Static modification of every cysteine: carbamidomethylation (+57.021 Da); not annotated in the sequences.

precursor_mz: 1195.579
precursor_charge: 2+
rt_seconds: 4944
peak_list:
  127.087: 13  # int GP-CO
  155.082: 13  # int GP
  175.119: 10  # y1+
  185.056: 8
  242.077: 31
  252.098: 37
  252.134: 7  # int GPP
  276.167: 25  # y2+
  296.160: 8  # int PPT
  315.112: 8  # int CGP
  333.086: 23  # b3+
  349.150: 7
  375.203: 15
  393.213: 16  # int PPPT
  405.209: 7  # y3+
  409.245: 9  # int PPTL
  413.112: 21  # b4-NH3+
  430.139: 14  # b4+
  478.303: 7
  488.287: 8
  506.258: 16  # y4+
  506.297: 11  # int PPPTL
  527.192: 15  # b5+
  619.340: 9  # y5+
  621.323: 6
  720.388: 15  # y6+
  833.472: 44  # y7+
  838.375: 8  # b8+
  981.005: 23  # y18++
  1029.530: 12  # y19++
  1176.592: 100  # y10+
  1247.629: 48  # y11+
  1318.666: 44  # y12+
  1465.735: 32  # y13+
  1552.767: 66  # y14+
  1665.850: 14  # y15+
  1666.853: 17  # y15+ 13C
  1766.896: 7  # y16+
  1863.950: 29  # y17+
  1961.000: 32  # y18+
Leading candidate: N[+0.9840]CGPPPTLSFAAPMDITLTETR
Confidence: 99%
Molecular formula: C103H164N26O35S2
Calculated monoisotopic mass: 2389.1294 Da
Intensity explained: 86%
Backbone bonds with an ion: 17 of 21
Protein: C4b-binding protein alpha chain (C4BPA, P04003)
Position in protein: 49-70
Protein's organism: Homo sapiens
Observed mass: 2389.143 Da
Order taken from the database: N1-G3, P13-D15

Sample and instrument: Species: Homo sapiens. Experimental condition: clinical group: histologically normal; time: adult; material: gallbladder; extract: basic reversed-phase peptide fractionation; method: basic reversed-phase fractionation, LTQ Orbitrap Elite; fraction: 18. Fragmentation | HCD.